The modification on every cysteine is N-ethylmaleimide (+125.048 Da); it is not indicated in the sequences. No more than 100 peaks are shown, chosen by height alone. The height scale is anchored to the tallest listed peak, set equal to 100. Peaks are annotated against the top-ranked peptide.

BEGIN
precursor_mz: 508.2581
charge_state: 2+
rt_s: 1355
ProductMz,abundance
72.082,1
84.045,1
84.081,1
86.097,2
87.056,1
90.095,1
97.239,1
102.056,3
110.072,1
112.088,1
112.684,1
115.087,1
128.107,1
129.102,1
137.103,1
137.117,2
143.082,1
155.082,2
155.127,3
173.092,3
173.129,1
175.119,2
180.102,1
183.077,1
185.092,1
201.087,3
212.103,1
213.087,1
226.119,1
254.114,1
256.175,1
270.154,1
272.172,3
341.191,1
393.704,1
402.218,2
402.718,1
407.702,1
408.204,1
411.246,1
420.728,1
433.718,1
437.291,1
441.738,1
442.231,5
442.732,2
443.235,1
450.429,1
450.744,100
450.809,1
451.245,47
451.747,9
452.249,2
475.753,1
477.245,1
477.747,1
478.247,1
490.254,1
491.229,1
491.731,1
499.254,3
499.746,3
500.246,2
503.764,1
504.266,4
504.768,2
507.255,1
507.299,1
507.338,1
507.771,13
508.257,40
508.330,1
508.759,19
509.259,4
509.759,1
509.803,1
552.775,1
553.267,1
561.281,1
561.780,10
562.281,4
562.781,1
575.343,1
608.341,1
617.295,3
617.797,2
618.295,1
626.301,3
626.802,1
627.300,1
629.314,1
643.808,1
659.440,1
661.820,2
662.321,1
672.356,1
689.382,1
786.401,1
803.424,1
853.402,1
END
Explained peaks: 175.119 (y1 +R), 272.172 (y2 +P), 575.343 (y4 +FR), 689.382 (y5 +N), 803.424 (y6 +N), 402.218 (y6++), 450.744 (y7++ +P), 213.087 (b2 +DP), 411.246 (y3-NH3), 672.356 (y5-NH3), 786.401 (y6-NH3), 393.704 (y6-NH3++), 442.231 (y7-NH3++), 185.092 (a2), 499.254 (precursor-H2O++), 499.746 (precursor-NH3++), 508.257 (precursor++), 212.103 (int. PN), 629.314 (int. PNNFR), 87.056 (N immonium), 112.088 (R-NH3 immonium), 402.718 (y6++ isotope), 442.732 (y7-NH3++ isotope), 443.235 (y7-NH3++ 2nd isotope), 451.245 (y7++ isotope), 451.747 (y7++ 2nd isotope), 452.249 (y7++ 3rd isotope), 500.246 (precursor-NH3++ isotope), 508.759 (precursor++ isotope), 509.259 (precursor++ 2nd isotope), 509.759 (precursor++ 3rd isotope)
Rank 1: DPNNFRPR
Conf.: good, 90%
Mods: none
Formula: C43H66N16O13
Calculated mass: 1014.4995 Da
Explained intensity: 73%
Cleavages seen: 6 of 7
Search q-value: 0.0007
Source protein: Protein Pixie (pix, Q9VSS1)
Residues: 577-584
Protein's organism: Drosophila melanogaster
Order not shown by the fragments: F5-R6

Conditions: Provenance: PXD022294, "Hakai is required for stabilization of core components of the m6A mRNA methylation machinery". Species of origin: Drosophila melanogaster. Sample conditions: strain: S2R+; material: cells; silac mix: Hakai knockdown (heavy) vs lacZ control knockdown (light), forward. Digest: trypsin. MS/MS on Q Exactive Plus, fragmentation by HCD.